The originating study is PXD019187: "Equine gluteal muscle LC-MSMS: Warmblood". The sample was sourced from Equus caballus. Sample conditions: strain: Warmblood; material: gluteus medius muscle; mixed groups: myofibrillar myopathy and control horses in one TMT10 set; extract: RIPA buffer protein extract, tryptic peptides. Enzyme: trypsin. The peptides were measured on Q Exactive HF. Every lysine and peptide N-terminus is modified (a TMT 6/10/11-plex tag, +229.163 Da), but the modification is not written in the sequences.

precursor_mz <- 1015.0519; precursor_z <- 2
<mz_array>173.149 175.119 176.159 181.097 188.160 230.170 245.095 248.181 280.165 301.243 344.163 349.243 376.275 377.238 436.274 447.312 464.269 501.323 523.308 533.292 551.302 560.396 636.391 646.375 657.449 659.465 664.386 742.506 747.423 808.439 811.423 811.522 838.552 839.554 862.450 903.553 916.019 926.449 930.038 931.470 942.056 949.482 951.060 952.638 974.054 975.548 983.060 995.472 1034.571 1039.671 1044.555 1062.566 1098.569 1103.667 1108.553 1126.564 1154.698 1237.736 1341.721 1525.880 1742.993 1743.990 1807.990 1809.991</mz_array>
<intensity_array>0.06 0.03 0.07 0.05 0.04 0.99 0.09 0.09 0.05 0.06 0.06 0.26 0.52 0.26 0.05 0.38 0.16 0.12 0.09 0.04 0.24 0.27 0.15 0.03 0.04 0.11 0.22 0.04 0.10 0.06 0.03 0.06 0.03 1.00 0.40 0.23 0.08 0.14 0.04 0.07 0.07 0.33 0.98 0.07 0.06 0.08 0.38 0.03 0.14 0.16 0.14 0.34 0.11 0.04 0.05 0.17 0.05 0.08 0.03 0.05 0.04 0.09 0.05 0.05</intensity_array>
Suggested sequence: FSSLM[Oxidation]DSIPM[Oxidation]VLAK
Estimated confidence: near certain, 99%
Calculated monoisotopic mass: 2028.1041 Da
Intensity explained: 72%
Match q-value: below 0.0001
Protein: Nebulin (NEB, F6U1P4)
Protein's organism: Equus caballus
Observed mass: 2028.089 Da
Stretches of unproven order: S7-I8, P9-M10
Ion assignments: 230.170 (cleaved tag), 344.163 (internal-PM[Oxidation]V), 349.243 (a1), 376.275 (y1), 377.238 (b1), 436.274 (a2), 447.312 (y2), 464.269 (b2), 523.308 (a3), 533.292 (b3-H2O), 551.302 (b3), 560.396 (y3), 636.391 (a4), 646.375 (b4-H2O), 659.465 (y4), 664.386 (b4), 742.506 (y5-CH4SO), 747.423 (b5-CH4SO), 811.423 (b5), 839.554 (y6-CH4SO), 862.450 (b6-CH4SO), 903.553 (y6), 926.449 (b6), 949.482 (b7-CH4SO), 952.638 (y7-CH4SO), 983.060 (p-CH4SO 2+), 995.472 (b7-H2O), 1039.671 (y8-CH4SO), 1062.566 (b8-CH4SO), 1098.569 (a8), 1103.667 (y8), 1108.553 (b8-H2O), 1126.564 (b8), 1154.698 (y9-CH4SO)